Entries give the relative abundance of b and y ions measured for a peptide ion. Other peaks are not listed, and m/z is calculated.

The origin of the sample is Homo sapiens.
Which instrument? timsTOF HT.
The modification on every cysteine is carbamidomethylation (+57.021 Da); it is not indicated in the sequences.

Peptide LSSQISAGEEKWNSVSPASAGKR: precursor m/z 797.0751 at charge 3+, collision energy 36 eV
```
387.22  29 (y8++)
416.21  62 (b4)
431.27  29 (y4)
529.30  27 (b5)
589.34  28 (y6)
616.33  21 (b6)
686.39  43 (y7)
694.38  44 (y13++)
759.37  45 (b14++)
773.43  48 (y8)
808.90  55 (b15++)
851.93  68 (y16++)
852.42  27 (b16++)
872.49  100 (y9)
887.45  96 (y17++)
930.96  26 (y18++)
987.51  79 (y19++)
1051.53  74 (y20++)
1073.57  58 (y11)
```

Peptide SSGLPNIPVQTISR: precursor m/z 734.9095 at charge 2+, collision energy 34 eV
```
232.09  60 (b3)
345.18  100 (b4)
375.24  57 (y3)
442.23  77 (b5)
476.28  49 (y4)
556.27  23 (b6)
669.36  51 (b7)
703.41  44 (y6)
800.46  59 (y7)
913.55  54 (y8)
1027.59  24 (y9)
1124.64  29 (y10)
```

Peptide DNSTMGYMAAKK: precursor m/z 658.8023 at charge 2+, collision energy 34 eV
```
230.08  100 (b2)
317.11  100 (b3)
346.24  73 (y3)
418.16  53 (b4)
548.32  61 (y5)
711.39  50 (y6)
768.41  51 (y7)
899.45  59 (y8)
971.36  45 (b9)
1000.50  72 (y9)
1042.40  38 (b10)
1087.53  32 (y10)
```

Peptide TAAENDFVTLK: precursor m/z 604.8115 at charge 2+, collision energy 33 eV
```
260.20  100 (y2)
361.24  15 (y3)
460.31  27 (y4)
607.38  65 (y5)
722.41  57 (y6)
836.45  32 (y7)
848.38  52 (b8)
965.49  38 (y8)
1036.53  62 (y9)
```

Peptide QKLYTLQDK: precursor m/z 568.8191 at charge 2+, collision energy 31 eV
```
503.28  50 (y4)
604.33  49 (y5)
747.44  56 (b6)
767.39  100 (y6)
880.48  46 (y7)
990.53  37 (b8)
```

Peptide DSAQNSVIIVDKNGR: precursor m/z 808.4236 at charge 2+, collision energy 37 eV
```
346.18  30 (y3)
474.28  74 (y4)
516.20  94 (b5)
589.31  38 (y5)
688.37  88 (y6)
702.31  28 (b7)
801.46  33 (y7)
914.54  100 (y8)
928.47  75 (b9)
1013.61  59 (y9)
1214.69  53 (y11)
1342.74  49 (y12)
```